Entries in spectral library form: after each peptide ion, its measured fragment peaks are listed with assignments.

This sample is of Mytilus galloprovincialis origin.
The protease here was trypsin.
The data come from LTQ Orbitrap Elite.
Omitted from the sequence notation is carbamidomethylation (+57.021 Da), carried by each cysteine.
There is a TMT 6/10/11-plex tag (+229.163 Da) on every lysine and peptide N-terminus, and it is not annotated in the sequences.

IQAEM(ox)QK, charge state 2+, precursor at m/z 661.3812
<pre>
- 261.268 | 100
- 257.255 | 81
- 230.170 | 76 intact tag
- 253.241 | 69
- 1101.633 | 65
- 1099.627 | 36
- 315.259 | 27 a1+
- 471.312 | 24 b2+
- 343.254 | 24 b1+
- 915.508 | 23 y6-CH4SO+
- 1103.637 | 22
- 671.391 | 18 b4+
- 587.371 | 18 y3-CH4SO+
- 787.451 | 16 y5-CH4SO+
- 1257.754 | 14
- 643.397 | 14 a4+
- 716.413 | 13 y4-CH4SO+
- 504.333 | 12 y2+
- 376.275 | 11 y1+
- 1164.630 | 10
- 1161.643 | 9
- 900.496 | 9
- 1028.599 | 9
- 769.491 | 8
- 542.348 | 8 b3+
- 375.311 | 7
- 898.482 | 7
- 828.479 | 7
- 882.485 | 7 b6-CH4SO+
- 872.465 | 6
- 1015.577 | 6
- 754.428 | 6 b5-CH4SO+
- 1146.617 | 6
- 1082.610 | 5
- 585.391 | 5
- 487.307 | 5 y2-NH3+
- 443.319 | 5 a2+
- 1083.600 | 4
- 273.213 | 4
- 229.167 | 4
- 1149.607 | 4
- 1167.625 | 4
- 132.141 | 4
- 175.156 | 3
- 586.857 | 3
- 301.244 | 3
- 1014.584 | 3
- 836.421 | 3
- 854.487 | 3
- 1142.522 | 3
- 330.271 | 3
- 829.471 | 3
- 899.500 | 3
- 173.149 | 3
- 968.671 | 3
- 805.902 | 2
- 514.354 | 2 a3+
- 1163.637 | 2
- 851.447 | 2 y5+
- 979.503 | 2 y6+
- 917.455 | 2
- 916.442 | 2
- 1284.703 | 2
- 684.399 | 2
</pre>
Estimated confidence: 98%

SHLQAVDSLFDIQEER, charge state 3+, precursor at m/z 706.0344
<pre>
- 454.260 | 100 b2+
- 567.344 | 59 b3+
- 1251.577 | 57 y10+
- 936.436 | 40 y7+
- 674.345 | 39 y5+
- 251.247 | 37
- 789.373 | 32 y6+
- 230.170 | 26 intact tag
- 175.119 | 26 y1+
- 1136.559 | 26 y9+
- 1235.536 | 23
- 257.255 | 23
- 120.081 | 23 immonium F
- 253.241 | 22
- 1364.039 | 22
- 304.161 | 21 y2+
- 766.440 | 21 b5+
- 1139.749 | 20
- 101.071 | 19 immonium Q
- 426.267 | 19 a2+
- 1830.561 | 19
- 1436.336 | 17
- 1333.632 | 17 y11-NH3+
- 1147.891 | 16
- 259.274 | 16
- 1209.650 | 16
- 1379.967 | 16
- 1067.141 | 15
- 1119.859 | 15
- 429.088 | 14
- 783.732 | 14
- 597.406 | 14
- 424.051 | 13
- 902.935 | 13
- 824.599 | 13
- 450.506 | 13
- 376.274 | 13
- 416.406 | 12
- 647.646 | 12
- 310.170 | 12
- 697.697 | 11
- 469.063 | 11
- 283.544 | 11
- 582.740 | 11
- 637.733 | 11
- 330.244 | 11
- 573.204 | 10
- 427.118 | 10
- 437.685 | 10
- 217.778 | 10
- 294.886 | 9
- 217.414 | 9
- 319.989 | 9
- 381.991 | 9
- 382.400 | 9
- 367.027 | 9
- 300.643 | 9
- 201.124 | 9 int. SL
- 206.142 | 9
- 153.256 | 9
- 176.242 | 9
- 156.984 | 9
- 105.941 | 8
- 163.493 | 8
</pre>
Estimated confidence: 99%

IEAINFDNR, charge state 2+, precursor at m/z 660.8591
<pre>
- 261.268 | 100
- 257.255 | 83
- 1163.587 | 78
- 289.161 | 72 y2+
- 230.170 | 72 intact tag
- 251.248 | 65
- 253.241 | 62
- 255.261 | 55
- 543.333 | 39 b3+
- 472.297 | 28 b2+
- 1032.553 | 25 b7+
- 770.460 | 25 b5+
- 656.417 | 24 b4+
- 272.135 | 22 y2-NH3+
- 978.463 | 21 y8+
- 175.119 | 20 y1+
- 120.080 | 20 immonium F
- 1165.592 | 19
- 849.418 | 19 y7+
- 315.259 | 18 a1+
- 1162.578 | 18
- 343.254 | 16 b1+
- 515.338 | 13 a3+
- 110.071 | 12
- 1145.556 | 10
- 1091.545 | 10
- 1147.566 | 9
- 255.248 | 8
- 255.109 | 8
- 158.092 | 7 y1-NH3+
- 376.277 | 6
- 778.381 | 5 y6+
- 112.087 | 5 immonium R-NH3
- 631.247 | 5
- 703.362 | 5
- 444.301 | 5 a2+
- 186.153 | 5
- 136.076 | 4
- 757.428 | 4
- 1009.242 | 4
- 600.992 | 4
- 665.298 | 4 y5+
- 1013.627 | 4
- 1237.298 | 4
- 1322.063 | 4
- 1220.412 | 4
- 212.103 | 4
- 115.086 | 4
- 1031.564 | 4
- 1040.461 | 4
- 102.055 | 4 immonium E
- 188.160 | 4
- 835.818 | 4
- 263.103 | 4
- 314.170 | 4 int. EAI
- 769.459 | 4
- 387.163 | 4 y3-NH3+
- 805.781 | 3
- 234.123 | 3
- 951.085 | 3
- 759.473 | 3
- 613.235 | 3
- 404.190 | 3 y3+
- 370.135 | 3
</pre>
Estimated confidence: 99%

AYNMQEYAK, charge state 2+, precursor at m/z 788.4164
<pre>
- 251.247 | 100
- 253.241 | 94
- 261.268 | 81
- 255.261 | 78
- 257.255 | 77
- 230.170 | 62 intact tag
- 1419.693 | 38
- 966.455 | 30 b6+
- 301.207 | 24 b1+
- 578.315 | 23 b3+
- 376.276 | 21 y1+
- 1418.701 | 19
- 273.212 | 15 a1+
- 709.354 | 13 b4+
- 464.272 | 12 b2+
- 1129.515 | 12 b7+
- 739.419 | 12 y4+
- 681.360 | 11 a4+
- 837.416 | 11 b5+
- 610.377 | 10 y3+
- 1101.517 | 9 a7+
- 447.312 | 9 y2+
- 867.478 | 9 y5+
- 938.457 | 7 a6+
- 1200.552 | 7 b8+
- 1275.619 | 7 y8+
- 1422.688 | 7
- 136.076 | 6 immonium Y
- 253.254 | 6
- 375.312 | 6
- 259.262 | 6
- 1112.557 | 6 y7+
- 1402.672 | 6
- 255.247 | 5
- 1346.646 | 5
- 809.417 | 5 a5+
- 550.317 | 5 a3+
- 1546.865 | 5
- 1330.001 | 4
- 1371.644 | 4
- 110.071 | 4
- 544.292 | 4
- 1257.847 | 4
- 1501.211 | 4
- 1304.971 | 4
- 409.154 | 4 int. YNM
- 1404.682 | 4
- 998.504 | 4 y6+
- 1417.705 | 4
- 235.119 | 4
- 1532.365 | 4
- 436.275 | 4 a2+
- 229.167 | 4
- 1218.557 | 3
- 958.711 | 3
- 726.378 | 3
- 950.444 | 3
- 999.522 | 3
- 1070.565 | 3
- 902.422 | 3
- 186.153 | 3
- 278.114 | 3
- 175.156 | 3
- 618.454 | 3
</pre>
Estimated confidence: 99%